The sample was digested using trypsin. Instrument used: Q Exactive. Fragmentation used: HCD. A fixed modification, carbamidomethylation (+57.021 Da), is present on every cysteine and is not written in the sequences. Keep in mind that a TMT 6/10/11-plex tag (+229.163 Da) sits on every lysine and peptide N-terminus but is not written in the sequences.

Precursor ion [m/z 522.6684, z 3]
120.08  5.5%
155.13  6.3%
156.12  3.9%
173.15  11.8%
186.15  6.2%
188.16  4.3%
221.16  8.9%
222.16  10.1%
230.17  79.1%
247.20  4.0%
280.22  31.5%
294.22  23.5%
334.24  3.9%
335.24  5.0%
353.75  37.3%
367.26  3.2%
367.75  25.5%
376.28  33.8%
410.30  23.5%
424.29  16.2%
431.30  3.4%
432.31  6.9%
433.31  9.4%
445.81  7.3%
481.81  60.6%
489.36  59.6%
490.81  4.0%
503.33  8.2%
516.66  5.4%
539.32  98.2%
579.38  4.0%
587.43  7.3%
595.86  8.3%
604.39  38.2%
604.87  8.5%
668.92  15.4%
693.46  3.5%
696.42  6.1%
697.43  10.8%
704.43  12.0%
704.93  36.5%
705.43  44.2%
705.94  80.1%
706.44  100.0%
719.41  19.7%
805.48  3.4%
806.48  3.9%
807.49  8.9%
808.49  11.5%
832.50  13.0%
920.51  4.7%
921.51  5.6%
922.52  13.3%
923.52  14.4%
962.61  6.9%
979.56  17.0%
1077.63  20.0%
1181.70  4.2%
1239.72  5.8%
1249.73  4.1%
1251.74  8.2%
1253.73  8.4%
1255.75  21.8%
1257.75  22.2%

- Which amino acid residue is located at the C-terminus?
  K, that is, lysine.

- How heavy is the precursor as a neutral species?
  1564.983 Da, where the mass equals 3 times (m/z − 1.00728).

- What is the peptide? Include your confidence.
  {"KFLDDIK": "very strong"}

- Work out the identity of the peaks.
  F immonium 120.08
tag ion 230.17
b(1)++ 294.22
b(2)++ 367.75
y(1) 376.28
b(3)++ 424.29
b(4)++ 481.81
y(2) 489.36
prec-H2O+++ 516.66
b(5)++ 539.32
b(1) 587.43
b(6)++ 595.86
y(3) 604.39
y(4) 719.41
y(5) 832.50
b(4) 962.61
y(6) 979.56
b(5) 1077.63

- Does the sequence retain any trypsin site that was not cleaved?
  After K1; 1 in total.

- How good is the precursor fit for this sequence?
  The calculated m/z is 522.6672, so the error is +2.3 ppm.

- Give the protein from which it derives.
  (E3-independent) E2 ubiquitin-conjugating enzyme (Ube2o, A0A8I6A0W6), residues 852 to 858.

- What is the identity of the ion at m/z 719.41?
  m/z: 719.41 | Ion: y(4) | Description: the last 4 residues (DDIK), charge 1+